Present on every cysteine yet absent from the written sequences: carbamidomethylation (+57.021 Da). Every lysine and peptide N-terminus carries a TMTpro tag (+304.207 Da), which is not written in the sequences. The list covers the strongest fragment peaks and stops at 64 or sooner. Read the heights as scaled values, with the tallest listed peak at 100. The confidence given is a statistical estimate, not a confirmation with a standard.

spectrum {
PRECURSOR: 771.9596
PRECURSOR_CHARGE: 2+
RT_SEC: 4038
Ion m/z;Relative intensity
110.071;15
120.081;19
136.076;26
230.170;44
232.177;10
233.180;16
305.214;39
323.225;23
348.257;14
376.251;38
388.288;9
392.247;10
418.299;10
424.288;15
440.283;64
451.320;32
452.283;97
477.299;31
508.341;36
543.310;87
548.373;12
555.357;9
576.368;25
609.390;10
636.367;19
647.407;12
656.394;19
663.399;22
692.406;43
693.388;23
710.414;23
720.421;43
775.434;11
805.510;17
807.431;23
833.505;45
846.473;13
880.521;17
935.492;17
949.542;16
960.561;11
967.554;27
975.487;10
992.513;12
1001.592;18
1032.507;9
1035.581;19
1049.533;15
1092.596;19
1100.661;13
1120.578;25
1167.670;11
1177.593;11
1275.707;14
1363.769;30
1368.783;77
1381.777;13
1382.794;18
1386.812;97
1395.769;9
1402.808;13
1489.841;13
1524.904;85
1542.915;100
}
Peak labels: 451.320 = y1, 508.341 = y2, 710.414 = y3, 880.521 = y5, 967.554 = y6, 1167.670 = y8, 376.251 = b1, 477.299 = b2, 576.368 = b3, 663.399 = b4, 720.421 = b5, 833.505 = b6, 1035.581 = b7, 1092.596 = b8, 692.406 = y3-H2O, 693.388 = y3-NH3, 949.542 = y6-H2O, 348.257 = a1, 548.373 = a3, 805.510 = a6, 1542.915 = precursor, 305.214 = whole tag
Peptide candidates:
  ATVSGLW(+15.99)GK	good, 90%
Mods: oxidation on W7
Formula: C58[13C]14H117N13[15N]4O19
Error: -1.1 ppm
Explained intensity: 38%
Cleavages seen: 8 of 8
Protein's organism: Rattus norvegicus
Measured neutral mass: 1541.905 Da

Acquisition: Sample species: Rattus norvegicus. Sample details: material: hippocampus; time: young adult (8 weeks old at start); tmt mix: ethanol gavage and water gavage rats; fraction: 19. Protein cleavage by trypsin. The data come from Q Exactive HF.